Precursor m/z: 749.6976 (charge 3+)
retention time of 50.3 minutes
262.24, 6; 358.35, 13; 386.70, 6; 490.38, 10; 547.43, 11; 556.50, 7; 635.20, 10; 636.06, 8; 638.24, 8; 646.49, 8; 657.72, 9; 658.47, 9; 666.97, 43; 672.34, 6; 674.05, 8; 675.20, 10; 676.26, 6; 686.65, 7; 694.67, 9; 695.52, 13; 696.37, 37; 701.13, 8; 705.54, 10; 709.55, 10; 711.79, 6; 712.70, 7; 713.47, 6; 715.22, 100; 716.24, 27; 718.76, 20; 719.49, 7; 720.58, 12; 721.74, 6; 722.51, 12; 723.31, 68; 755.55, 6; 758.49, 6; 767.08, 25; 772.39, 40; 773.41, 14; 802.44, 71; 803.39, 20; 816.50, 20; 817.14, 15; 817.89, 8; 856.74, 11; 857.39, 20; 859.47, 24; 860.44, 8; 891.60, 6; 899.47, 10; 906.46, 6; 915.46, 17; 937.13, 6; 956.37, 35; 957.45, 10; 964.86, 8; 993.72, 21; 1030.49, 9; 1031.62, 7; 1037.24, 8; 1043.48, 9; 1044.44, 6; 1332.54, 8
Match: [+57.0215]-KELQDWVSSSDLSPQDISR
Confidence: 0.20
Alternative assignments: KE[+57.0215]LQDWVSSSDLSPQDISR (confidence 0.20); K[+57.0215]ELQDWVSSSDLSPQDISR (confidence 0.15); KELQD[+57.0215]WVSSSDLSPQDISR (confidence 0.15)
The fragments leave the site open.
Fragment matches (first sequence): 715.22: y_6; 802.44: y_7; 723.31: b_12^2; 666.97: b_11^2; 956.37: b_7; 716.24: y_6 iso1; 767.08: b_13^2; 993.72: b_17^2; 857.39: b_6; 803.39: y_7 iso1; 915.46: y_8; 490.38: y_4; 957.45: b_7 iso1; 1043.48: b_8; 1030.49: y_9; 657.72: b_11-18^2; 1037.24: b_18^2; 1332.54: b_11; 646.49: y_12^2; 937.13: b_16^2; 1044.44: b_8 iso1; 262.24: y_2

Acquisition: The sample derives from Pseudomonas putida KT2440. Enzyme used for proteolysis: trypsin. Instrument = LTQ Orbitrap Velos; fragmentation = CID. Low-resolution MS/MS; allow 0.5 m/z on fragment masses.